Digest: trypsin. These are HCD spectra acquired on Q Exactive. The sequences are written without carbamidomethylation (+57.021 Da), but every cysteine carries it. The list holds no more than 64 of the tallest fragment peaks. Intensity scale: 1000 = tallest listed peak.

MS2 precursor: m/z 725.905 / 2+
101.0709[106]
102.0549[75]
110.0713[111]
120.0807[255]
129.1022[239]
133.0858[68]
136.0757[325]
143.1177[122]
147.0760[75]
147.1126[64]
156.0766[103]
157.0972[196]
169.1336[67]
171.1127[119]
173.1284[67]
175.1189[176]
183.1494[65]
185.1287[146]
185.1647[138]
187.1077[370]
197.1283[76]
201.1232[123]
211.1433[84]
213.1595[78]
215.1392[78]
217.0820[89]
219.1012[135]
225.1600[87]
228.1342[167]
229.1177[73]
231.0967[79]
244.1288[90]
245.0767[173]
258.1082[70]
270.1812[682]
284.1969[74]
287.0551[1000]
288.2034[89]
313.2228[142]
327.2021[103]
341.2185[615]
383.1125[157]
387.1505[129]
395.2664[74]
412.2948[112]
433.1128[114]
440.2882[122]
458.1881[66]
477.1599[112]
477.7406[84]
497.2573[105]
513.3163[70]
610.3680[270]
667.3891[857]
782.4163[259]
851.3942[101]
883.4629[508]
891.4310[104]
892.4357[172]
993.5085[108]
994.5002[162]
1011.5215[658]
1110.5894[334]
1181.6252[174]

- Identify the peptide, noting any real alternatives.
  GVLAVQTDGPPQLR
Confidence: secure, 99%
Close rivals: n/a

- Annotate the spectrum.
  m/z 101.0709: imm Q
m/z 129.1022: a2
m/z 143.1177: int AV-CO
m/z 157.0972: b2
m/z 171.1127: int AV
m/z 175.1189: y1
m/z 185.1287: int LA
m/z 185.1647: int VL-CO
m/z 213.1595: int VL
m/z 217.0820: int TD
m/z 228.1342: int VQ
m/z 270.1812: b3
m/z 284.1969: int VLA
m/z 288.2034: y2
m/z 313.2228: a4
m/z 341.2185: b4
m/z 412.2948: a5
m/z 440.2882: b5
m/z 497.2573: y9-H2O 2+
m/z 513.3163: y4
m/z 610.3680: y5
m/z 667.3891: y6
m/z 782.4163: y7
m/z 883.4629: y8
m/z 993.5085: y9-H2O
m/z 994.5002: y9-NH3
m/z 1011.5215: y9
m/z 1110.5894: y10
m/z 1181.6252: y11